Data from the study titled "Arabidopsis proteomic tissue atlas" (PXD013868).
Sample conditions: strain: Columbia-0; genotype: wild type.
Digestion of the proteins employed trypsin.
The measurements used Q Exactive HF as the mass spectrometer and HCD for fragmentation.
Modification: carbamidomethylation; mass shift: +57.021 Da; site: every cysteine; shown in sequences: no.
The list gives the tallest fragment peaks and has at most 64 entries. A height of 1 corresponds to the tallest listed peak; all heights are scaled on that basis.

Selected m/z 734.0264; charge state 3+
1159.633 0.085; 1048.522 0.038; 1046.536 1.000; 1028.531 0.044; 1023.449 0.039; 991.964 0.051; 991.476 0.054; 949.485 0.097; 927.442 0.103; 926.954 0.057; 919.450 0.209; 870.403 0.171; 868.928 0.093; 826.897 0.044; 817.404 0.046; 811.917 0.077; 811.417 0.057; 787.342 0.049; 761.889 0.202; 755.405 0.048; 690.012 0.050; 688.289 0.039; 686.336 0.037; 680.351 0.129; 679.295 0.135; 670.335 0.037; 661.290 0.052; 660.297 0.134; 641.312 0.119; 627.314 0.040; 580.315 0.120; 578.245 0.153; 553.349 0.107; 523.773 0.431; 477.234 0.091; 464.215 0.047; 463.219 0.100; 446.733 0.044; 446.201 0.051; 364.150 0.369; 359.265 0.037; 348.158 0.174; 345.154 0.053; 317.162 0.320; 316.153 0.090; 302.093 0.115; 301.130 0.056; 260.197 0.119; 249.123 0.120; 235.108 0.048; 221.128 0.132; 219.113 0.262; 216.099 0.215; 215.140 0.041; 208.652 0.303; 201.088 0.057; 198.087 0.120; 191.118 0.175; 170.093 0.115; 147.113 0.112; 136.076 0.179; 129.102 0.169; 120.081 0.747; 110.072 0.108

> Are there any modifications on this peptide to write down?
Modifications to report: none.

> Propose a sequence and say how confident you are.
GGTFTDVYAEIPGHSDGHVLK
Assignment confidence: 99%
Other contenders: -

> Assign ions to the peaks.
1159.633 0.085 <y(11)>; 1048.522 0.038 <unassigned>; 1046.536 1.000 <y(10)>; 1028.531 0.044 <y(10)-H2O>; 1023.449 0.039 <b(10)-H2O>; 991.964 0.051 <unassigned>; 991.476 0.054 <unassigned>; 949.485 0.097 <y(9)>; 927.442 0.103 <unassigned>; 926.954 0.057 <unassigned>; 919.450 0.209 <y(17)++>; 870.403 0.171 <unassigned>; 868.928 0.093 <y(16)++>; 826.897 0.044 <unassigned>; 817.404 0.046 <unassigned>; 811.917 0.077 <y(15)++ M+1>; 811.417 0.057 <y(15)++>; 787.342 0.049 <unassigned>; 761.889 0.202 <y(14)++>; 755.405 0.048 <y(7)>; 690.012 0.050 <unassigned>; 688.289 0.039 <unassigned>; 686.336 0.037 <unassigned>; 680.351 0.129 <y(13)++>; 679.295 0.135 <unassigned>; 670.335 0.037 <unassigned>; 661.290 0.052 <unassigned>; 660.297 0.134 <b(7)-H2O>; 641.312 0.119 <unassigned>; 627.314 0.040 <unassigned>; 580.315 0.120 <y(11)++>; 578.245 0.153 <unassigned>; 553.349 0.107 <y(5)>; 523.773 0.431 <y(10)++>; 477.234 0.091 <internal-YAEI>; 464.215 0.047 <b(5)>; 463.219 0.100 <internal-FTDV>; 446.733 0.044 <y(8)++>; 446.201 0.051 <b(5)-H2O>; 364.150 0.369 <internal-FTD>; 359.265 0.037 <y(3)>; 348.158 0.174 <unassigned>; 345.154 0.053 <b(4)-H2O>; 317.162 0.320 <unassigned>; 316.153 0.090 <unassigned>; 302.093 0.115 <unassigned>; 301.130 0.056 <unassigned>; 260.197 0.119 <y(2)>; 249.123 0.120 <internal-TF>; 235.108 0.048 <internal-YA>; 221.128 0.132 <internal-TF-CO>; 219.113 0.262 <unassigned>; 216.099 0.215 <b(3)>; 215.140 0.041 <unassigned>; 208.652 0.303 <unassigned>; 201.088 0.057 <internal-AE>; 198.087 0.120 <b(3)-H2O>; 191.118 0.175 <unassigned>; 170.093 0.115 <unassigned>; 147.113 0.112 <y(1)>; 136.076 0.179 <immonium Y>; 129.102 0.169 <y(1)-H2O>; 120.081 0.747 <immonium F>; 110.072 0.108 <immonium H>

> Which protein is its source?
5-oxoprolinase 1 (OXP1, Q9FIZ7), residues 16 to 36; it is shared, with other genes numbering 4.

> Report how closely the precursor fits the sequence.
Using the theoretical m/z of 734.0272, one obtains an error of -1.0 ppm.